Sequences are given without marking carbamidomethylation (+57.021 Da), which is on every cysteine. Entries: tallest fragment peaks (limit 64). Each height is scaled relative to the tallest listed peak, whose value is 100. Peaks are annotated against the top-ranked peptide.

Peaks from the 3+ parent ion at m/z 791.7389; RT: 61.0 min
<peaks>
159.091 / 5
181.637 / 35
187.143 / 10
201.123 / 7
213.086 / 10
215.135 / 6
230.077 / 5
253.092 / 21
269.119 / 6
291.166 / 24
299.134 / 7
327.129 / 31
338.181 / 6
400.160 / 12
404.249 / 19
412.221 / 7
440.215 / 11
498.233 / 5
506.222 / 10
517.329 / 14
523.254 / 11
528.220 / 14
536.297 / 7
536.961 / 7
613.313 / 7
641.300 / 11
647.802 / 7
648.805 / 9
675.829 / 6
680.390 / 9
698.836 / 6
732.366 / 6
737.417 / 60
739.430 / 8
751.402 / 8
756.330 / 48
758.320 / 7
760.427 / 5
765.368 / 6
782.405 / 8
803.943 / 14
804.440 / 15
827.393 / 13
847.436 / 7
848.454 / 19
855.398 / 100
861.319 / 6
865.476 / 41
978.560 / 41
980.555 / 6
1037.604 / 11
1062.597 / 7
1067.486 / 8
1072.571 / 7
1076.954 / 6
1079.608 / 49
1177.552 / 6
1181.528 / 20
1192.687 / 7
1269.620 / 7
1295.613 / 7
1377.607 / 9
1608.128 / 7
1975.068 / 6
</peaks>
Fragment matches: {"y3": 291.166, "y4": 404.249, "y5": 517.329, "y6": 680.390, "y7": 737.417, "y8": 865.476, "y9": 978.560, "y10": 1079.608, "y11": 1192.687, "b2": 253.092, "b3": 400.160, "b4": 528.220, "b5": 641.300, "b6": 756.330, "b7": 855.398, "b9": 1067.486, "b10": 1181.528, "b11^2": 647.802, "y8-17": 848.454, "y14-17^2": 751.402, "int. PD": 213.086, "int. DN": 230.077, "int. PDN": 327.129, "int. PDNL": 440.215}
Matches: {"DHFQLDVPDNLTLQGYLLGSK": "very high"}
Elemental formula: C107H165N27O34 | Precursor error: -2.7 ppm | Intensity explained: 64% | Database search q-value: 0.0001 | Protein's organism: Saccharomyces cerevisiae

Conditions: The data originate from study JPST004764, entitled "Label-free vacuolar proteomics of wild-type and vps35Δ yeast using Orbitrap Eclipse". The analysed material came from Saccharomyces cerevisiae. The sample: strain: BY4741; material: isolated vacuoles; genotype: vps35 deletion; time: stationary phase. Protein cleavage by trypsin. Fragmentation: HCD; instrument: Orbitrap Eclipse.